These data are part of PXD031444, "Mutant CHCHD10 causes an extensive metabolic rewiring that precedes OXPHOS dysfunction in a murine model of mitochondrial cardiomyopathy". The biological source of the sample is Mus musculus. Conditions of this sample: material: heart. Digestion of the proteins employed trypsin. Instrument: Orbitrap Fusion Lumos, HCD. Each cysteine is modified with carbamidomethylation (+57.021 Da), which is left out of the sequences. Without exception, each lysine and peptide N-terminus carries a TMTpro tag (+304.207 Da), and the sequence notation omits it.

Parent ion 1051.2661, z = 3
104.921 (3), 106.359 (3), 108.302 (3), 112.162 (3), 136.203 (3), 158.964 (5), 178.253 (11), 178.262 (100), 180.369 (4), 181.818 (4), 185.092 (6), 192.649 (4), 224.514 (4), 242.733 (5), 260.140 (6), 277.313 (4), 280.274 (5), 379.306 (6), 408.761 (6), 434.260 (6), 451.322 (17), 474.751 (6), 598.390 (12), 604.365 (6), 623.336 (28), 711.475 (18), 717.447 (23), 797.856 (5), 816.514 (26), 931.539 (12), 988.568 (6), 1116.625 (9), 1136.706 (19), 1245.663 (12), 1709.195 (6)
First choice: ELGLVDGQELAVADVTTPQTVLFK
Conf.: confident, 99%
PTMs: only the fixed ones
Chemical formula: C130[13C]14H237N29[15N]4O44
Matched intensity: 42%
Cleavages seen: 12 of 23
From protein: NEDD8-activating enzyme E1 catalytic subunit (Uba3, Q8C878)
Residues: 435-458
Neutral mass: 3150.776 Da
Residues the ladder does not order: L2-G3, L10-T17, P18-V21
Fragment ions: 451.322 y1, 598.390 y2, 711.475 y3, 1136.706 y7, 434.260 b1, 604.365 b3, 717.447 b4, 816.514 b5, 931.539 b6, 988.568 b7, 1116.625 b8, 1245.663 b9